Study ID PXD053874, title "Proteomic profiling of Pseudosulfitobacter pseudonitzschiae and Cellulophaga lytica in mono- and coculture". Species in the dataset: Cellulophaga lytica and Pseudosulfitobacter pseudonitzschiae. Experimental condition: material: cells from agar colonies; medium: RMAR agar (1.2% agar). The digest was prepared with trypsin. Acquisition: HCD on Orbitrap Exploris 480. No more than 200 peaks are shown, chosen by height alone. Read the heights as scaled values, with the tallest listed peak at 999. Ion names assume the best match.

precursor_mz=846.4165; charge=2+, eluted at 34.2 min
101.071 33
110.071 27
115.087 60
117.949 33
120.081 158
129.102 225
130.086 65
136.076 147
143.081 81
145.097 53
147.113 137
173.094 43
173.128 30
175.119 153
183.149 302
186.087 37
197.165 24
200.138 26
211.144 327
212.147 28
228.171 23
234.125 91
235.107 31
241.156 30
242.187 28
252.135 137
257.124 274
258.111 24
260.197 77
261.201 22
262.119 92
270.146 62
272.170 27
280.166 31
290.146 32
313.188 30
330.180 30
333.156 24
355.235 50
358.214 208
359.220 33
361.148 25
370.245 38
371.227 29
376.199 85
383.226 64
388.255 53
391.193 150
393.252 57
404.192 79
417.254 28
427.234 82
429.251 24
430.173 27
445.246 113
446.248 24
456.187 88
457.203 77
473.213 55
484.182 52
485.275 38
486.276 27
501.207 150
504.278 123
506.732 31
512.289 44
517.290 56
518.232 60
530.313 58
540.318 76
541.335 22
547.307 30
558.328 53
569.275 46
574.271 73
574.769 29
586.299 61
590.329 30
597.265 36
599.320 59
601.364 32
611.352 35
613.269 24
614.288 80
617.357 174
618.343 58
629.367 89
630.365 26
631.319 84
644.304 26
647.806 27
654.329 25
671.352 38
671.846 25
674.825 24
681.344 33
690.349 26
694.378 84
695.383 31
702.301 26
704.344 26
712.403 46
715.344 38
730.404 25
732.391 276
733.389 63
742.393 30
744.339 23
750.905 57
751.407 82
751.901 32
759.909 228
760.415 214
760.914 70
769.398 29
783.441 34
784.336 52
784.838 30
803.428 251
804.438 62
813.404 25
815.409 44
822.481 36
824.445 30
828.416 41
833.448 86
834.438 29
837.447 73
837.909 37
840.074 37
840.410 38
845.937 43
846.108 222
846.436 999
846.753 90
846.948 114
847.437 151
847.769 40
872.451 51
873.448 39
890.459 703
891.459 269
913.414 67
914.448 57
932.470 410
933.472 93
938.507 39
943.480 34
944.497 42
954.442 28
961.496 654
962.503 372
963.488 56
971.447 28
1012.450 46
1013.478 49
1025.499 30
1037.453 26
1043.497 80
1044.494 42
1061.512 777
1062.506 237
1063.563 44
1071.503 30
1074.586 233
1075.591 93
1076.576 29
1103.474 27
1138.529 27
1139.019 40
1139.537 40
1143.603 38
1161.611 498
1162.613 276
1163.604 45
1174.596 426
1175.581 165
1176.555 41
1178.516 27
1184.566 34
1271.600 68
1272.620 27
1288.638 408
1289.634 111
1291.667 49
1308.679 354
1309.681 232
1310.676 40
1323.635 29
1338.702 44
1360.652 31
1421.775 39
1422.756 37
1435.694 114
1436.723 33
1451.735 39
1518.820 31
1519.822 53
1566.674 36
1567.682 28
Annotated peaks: [(175.119, "y1 +R"), (290.146, "y2 +D"), (391.193, "y3 +T"), (504.278, "y4 +I"), (617.357, "y5 +I"), (732.391, "y6 +D"), (803.428, "y7 +A"), (932.470, "y8 +E"), (1061.512, "y9 +E"), (1174.596, "y10 +L"), (1288.638, "y11 +N"), (1435.694, "y12 +F"), (143.081, "b2 +AA"), (257.124, "b3 +N"), (404.192, "b4 +F"), (518.232, "b5 +N"), (631.319, "b6 +L"), (914.448, "y8-H2O"), (1043.497, "y9-H2O"), (1271.600, "y11-NH3"), (501.207, "b5-NH3"), (614.288, "b6-NH3"), (115.087, "a2"), (376.199, "a4"), (837.909, "prec-NH3++"), (333.156, "int(ANF)"), (120.081, "Imm-F"), (733.389, "y6 isotope"), (804.438, "y7 isotope"), (933.472, "y8 isotope"), (1044.494, "y9-H2O isotope"), (1062.506, "y9 isotope"), (1289.634, "y11 isotope")]
Sequence: AANFNLEEADIITDR - 99%
PTMs: none
Elemental formula: C72H114N20O27
Calculated mass: 1690.8162 Da
Mass error: +1.3 ppm
Cleavages seen: 13 of 14
From protein: Glutamyl-tRNA reductase (hemA, F0R9N9)
Protein's organism: Cellulophaga lytica
Measured neutral mass: 1690.818 Da
Further peaks fit a co-eluting peptide: ATPLFSLAGTNTEQLK, 2+, precursor 845.96. Ions: y1 147.113, b2 173.094, y2 260.197, b3 270.146, b4 383.226, y3 388.255, y5 618.343, y8 890.459, y9 961.496, y10 1074.586, y11 1161.611, y12 1308.679, y14 1518.820